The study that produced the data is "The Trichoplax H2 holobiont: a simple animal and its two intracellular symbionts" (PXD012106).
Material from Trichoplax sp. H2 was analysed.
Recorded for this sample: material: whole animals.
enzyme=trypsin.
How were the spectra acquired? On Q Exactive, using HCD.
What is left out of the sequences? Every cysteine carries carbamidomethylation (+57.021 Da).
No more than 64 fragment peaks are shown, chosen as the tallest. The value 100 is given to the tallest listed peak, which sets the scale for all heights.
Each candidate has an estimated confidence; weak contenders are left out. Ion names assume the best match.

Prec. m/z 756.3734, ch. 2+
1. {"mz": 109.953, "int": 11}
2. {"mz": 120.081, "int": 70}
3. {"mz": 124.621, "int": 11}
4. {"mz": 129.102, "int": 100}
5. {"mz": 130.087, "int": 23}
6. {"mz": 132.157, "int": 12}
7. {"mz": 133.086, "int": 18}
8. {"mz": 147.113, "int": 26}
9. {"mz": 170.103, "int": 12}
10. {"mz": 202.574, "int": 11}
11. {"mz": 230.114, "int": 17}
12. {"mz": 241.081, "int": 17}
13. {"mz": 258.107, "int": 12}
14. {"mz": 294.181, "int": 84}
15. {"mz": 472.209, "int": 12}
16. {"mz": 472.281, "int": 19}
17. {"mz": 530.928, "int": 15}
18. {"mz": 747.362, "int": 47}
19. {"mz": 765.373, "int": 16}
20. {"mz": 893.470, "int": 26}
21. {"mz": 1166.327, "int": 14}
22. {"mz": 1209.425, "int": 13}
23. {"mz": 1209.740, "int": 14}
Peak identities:
* 147.113 = y1 +K
* 294.181 = y2 +F
* 765.373 = y6
* 893.470 = y7 +K
* 258.107 = b2 +QE
* 747.362 = b6
* 129.102 = y1-H2O
* 130.087 = y1-NH3
* 241.081 = b2-NH3
* 230.114 = a2
* 120.081 = immonium F
Putative IDs:
* QEDFVKLENDFK, 90%
PTMs: none; Elemental formula: C68H102N16O23; Cleavages seen: 5 of 11; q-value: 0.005; From protein: glutamate carboxypeptidase II (TRIADDRAFT_64334, B3SAI0); Residues: 112-123